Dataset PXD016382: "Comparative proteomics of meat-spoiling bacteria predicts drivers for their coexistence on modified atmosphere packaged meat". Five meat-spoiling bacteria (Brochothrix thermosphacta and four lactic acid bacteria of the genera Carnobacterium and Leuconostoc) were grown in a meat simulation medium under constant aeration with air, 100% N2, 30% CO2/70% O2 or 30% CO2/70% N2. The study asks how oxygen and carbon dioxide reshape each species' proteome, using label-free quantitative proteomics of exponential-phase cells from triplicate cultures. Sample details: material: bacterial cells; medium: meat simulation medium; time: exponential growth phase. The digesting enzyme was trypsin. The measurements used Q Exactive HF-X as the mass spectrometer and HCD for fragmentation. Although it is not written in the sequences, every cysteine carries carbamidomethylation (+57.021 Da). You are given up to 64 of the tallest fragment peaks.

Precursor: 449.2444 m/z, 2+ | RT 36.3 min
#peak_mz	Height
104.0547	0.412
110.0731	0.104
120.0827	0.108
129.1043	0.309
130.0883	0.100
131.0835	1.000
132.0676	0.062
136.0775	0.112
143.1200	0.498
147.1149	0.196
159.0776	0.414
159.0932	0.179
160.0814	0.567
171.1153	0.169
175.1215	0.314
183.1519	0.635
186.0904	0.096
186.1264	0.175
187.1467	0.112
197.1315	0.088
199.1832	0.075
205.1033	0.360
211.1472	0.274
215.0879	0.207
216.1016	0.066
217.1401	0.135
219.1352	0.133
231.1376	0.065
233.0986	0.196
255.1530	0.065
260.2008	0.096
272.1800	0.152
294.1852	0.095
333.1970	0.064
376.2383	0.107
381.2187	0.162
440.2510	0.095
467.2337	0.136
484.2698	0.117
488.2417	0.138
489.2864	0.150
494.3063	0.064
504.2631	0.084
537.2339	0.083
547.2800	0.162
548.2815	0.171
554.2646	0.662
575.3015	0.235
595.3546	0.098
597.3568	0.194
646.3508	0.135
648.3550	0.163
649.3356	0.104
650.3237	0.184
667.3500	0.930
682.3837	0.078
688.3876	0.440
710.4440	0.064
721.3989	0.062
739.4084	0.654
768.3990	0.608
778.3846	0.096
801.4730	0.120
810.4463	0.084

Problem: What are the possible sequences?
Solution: SAGSTLSFK (99%)

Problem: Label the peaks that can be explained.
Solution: 120.0827 F immonium, 129.1043 y1-H2O, 130.0883 y1-NH3, 131.0835 a2, 147.1149 y1, 159.0776 b2, 216.1016 b3, 294.1852 y2, 381.2187 y3, 494.3063 y4, 595.3546 y5, 682.3837 y6, 721.3989 y7-H2O, 739.4084 y7, 810.4463 y8
Apparently also in the isolation window: MTLSYER [z=2] - 175.1215 y1, 233.0986 b2, 467.2337 y3, 554.2646 y4, 667.3500 y5, 768.3990 y6